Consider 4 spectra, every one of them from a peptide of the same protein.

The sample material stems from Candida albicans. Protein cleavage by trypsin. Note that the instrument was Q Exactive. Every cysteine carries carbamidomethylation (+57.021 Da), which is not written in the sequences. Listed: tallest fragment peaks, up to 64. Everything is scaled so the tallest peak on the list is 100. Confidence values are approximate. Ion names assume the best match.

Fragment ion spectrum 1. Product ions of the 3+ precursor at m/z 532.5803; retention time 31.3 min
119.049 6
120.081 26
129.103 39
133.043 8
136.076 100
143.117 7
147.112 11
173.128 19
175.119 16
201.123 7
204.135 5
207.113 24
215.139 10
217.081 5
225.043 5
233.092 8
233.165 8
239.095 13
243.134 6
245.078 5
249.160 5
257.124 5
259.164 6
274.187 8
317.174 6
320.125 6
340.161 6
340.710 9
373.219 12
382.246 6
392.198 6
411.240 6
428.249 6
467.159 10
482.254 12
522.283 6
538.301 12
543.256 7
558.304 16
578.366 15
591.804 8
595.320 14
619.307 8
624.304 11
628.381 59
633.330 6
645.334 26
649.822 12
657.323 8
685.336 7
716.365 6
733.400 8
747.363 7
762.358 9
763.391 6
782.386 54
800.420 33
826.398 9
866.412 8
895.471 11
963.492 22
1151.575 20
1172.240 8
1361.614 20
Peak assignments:
m/z 175.119: y1 +R
m/z 373.219: y3 +PT
m/z 558.304: y5 +GQ
m/z 645.334: y6 +S
m/z 782.386: y7 +H
m/z 895.471: y8 +I
m/z 1361.614: y12
m/z 207.113: a2
m/z 320.125: int. DGF
m/z 467.159: int. DGFM[Oxidation]
m/z 120.081: immonium F
m/z 136.076: immonium Y
Sequences that fit:
1. YADGFM[Oxidation]IHSGQPTR, high, 99%

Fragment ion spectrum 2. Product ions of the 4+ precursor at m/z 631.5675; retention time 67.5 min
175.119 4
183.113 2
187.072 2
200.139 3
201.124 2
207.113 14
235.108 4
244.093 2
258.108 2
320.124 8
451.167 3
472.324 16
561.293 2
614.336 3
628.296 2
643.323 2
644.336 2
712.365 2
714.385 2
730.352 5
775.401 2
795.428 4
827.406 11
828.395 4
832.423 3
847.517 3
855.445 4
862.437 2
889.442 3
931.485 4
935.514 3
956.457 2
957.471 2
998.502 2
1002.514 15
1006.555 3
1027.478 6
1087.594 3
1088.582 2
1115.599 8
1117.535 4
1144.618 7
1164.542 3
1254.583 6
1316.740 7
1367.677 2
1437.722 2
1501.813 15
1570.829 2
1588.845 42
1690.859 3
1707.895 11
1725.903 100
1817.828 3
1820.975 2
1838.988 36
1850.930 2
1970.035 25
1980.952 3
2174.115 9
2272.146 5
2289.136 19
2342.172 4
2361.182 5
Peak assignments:
m/z 175.119: y1 +R
m/z 472.324: y4 +IAI
m/z 1316.740: y11
m/z 1501.813: y13 +GQ
m/z 1588.845: y14 +S
m/z 1725.903: y15 +H
m/z 1838.988: y16 +I
m/z 1970.035: y17 +M
m/z 2174.115: y19 +GF
m/z 2289.136: y20 +D
m/z 235.108: b2 +YA
m/z 714.385: y12-NH3²⁺
m/z 1570.829: y14-H2O
m/z 1707.895: y15-H2O
m/z 1820.975: y16-H2O
m/z 2342.172: y21-H2O
m/z 207.113: a2
m/z 187.072: int. AD
m/z 244.093: int. ADG
m/z 320.124: int. DGF
m/z 451.167: int. DGFM
Sequences that fit:
1. YADGFMIHSGQPTRDFIDIAIR, high, 99%

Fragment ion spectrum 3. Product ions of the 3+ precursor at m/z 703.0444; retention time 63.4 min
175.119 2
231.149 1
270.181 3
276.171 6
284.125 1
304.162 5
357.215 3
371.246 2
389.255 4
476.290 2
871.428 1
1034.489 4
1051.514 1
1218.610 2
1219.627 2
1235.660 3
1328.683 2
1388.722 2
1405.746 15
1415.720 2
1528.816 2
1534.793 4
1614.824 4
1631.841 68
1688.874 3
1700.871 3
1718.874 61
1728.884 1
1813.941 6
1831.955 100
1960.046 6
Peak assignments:
m/z 175.119: y1 +R
m/z 304.162: y2 +E
m/z 1051.514: y8
m/z 1405.746: y12
m/z 1534.793: y13 +E
m/z 1631.841: y14 +P
m/z 1718.874: y15 +S
m/z 1831.955: y16 +L
m/z 1960.046: y17 +K
m/z 276.171: b2 +FK
m/z 389.255: b3 +L
m/z 476.290: b4 +S
m/z 871.428: y7-NH3
m/z 1034.489: y8-NH3
m/z 1218.610: y10-NH3
m/z 1388.722: y12-NH3
m/z 1614.824: y14-NH3
m/z 1700.871: y15-H2O
m/z 1813.941: y16-H2O
m/z 371.246: b3-H2O
m/z 284.125: int. PEG
Sequences that fit:
1. FKLSPEGIAIYAERVEER, high, 99%

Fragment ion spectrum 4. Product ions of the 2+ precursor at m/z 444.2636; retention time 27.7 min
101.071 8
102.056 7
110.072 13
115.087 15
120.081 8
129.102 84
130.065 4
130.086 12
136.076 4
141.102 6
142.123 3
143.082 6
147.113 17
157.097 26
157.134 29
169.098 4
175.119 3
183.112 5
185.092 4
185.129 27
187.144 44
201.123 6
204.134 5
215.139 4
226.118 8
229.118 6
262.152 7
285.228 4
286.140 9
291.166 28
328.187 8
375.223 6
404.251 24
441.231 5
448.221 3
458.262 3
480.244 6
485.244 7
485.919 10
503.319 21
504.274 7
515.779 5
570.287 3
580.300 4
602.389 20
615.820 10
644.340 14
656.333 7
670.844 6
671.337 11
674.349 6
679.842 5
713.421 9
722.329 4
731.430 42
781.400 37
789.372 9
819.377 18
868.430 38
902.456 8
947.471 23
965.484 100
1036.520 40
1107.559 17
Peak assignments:
m/z 147.113: y1 +K
m/z 204.134: y2 +G
m/z 291.166: y3 +S
m/z 404.251: y4 +I
m/z 503.319: y5 +V
m/z 602.389: y6 +V
m/z 731.430: y7 +E
m/z 157.097: b2 +GV
m/z 286.140: b3 +E
m/z 130.086: y1-NH3
m/z 713.421: y7-H2O
m/z 129.102: a2
m/z 328.187: int. VEV
m/z 102.056: immonium E
Sequences that fit:
1. GVEVVISGK, high, 99%

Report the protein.
Small ribosomal subunit protein uS3 (RPS3, A0A1D8PSV5).

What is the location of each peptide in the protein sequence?
FKLSPEGIAIYAERVEER (78-95), GVEVVISGK (134-142), YADGFMIHSGQPTR (153-166), YADGFMIHSGQPTRDFIDIAIR (153-174).

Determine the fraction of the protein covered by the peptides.
20% of the protein: 49 of 251 residues.